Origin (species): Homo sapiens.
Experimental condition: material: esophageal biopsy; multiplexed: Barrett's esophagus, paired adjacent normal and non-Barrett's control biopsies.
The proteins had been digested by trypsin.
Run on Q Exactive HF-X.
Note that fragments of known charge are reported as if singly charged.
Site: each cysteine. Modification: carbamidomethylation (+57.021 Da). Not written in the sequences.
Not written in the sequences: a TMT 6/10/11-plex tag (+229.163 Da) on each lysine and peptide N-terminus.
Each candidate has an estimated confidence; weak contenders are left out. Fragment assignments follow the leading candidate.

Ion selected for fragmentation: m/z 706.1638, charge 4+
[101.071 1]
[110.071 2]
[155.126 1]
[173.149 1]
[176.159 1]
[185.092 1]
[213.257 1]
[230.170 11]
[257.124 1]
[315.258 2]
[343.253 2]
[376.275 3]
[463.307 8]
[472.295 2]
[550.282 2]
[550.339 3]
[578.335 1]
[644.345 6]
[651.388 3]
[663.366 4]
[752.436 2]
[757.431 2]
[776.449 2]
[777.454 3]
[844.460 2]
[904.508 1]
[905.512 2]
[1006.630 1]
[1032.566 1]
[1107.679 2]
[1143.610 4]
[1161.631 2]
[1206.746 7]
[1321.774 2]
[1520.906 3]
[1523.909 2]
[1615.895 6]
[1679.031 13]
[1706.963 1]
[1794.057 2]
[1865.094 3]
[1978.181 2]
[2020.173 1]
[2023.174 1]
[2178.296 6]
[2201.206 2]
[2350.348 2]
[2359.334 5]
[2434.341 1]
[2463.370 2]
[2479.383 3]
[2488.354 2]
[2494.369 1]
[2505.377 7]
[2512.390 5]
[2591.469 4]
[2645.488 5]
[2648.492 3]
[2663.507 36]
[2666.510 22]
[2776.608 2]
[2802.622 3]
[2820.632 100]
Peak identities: y1 376.275, y2 463.307, y3 578.335, y5 1006.630, y6 1107.679, y7 1206.746, y8 1321.774, y9 1679.031, y10 1794.057, y11 1865.094, y12 1978.181, y14 2178.296, y16 2350.348, y17 2479.383, b1 343.253, b2 472.295, b4 644.345, b5 757.431, b6 844.460, b9 1143.610, b11 1615.895, b16 2359.334, a1 315.258, intact tag 230.170
Likeliest peptide: LEGDLSLADKDVTAKDSK - 99%
Molecular formula: C112[13C]16H217N25[15N]4O40
Monoisotopic mass: 2820.6256 Da
Mass error: +0.2 ppm
Matched intensity: 29%
Cleavages seen: 15 of 17
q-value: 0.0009
Protein match: Protein AHNAK2 (AHNAK2, Q8IVF2)
Residues the ladder does not order: G3-D4, A14-K15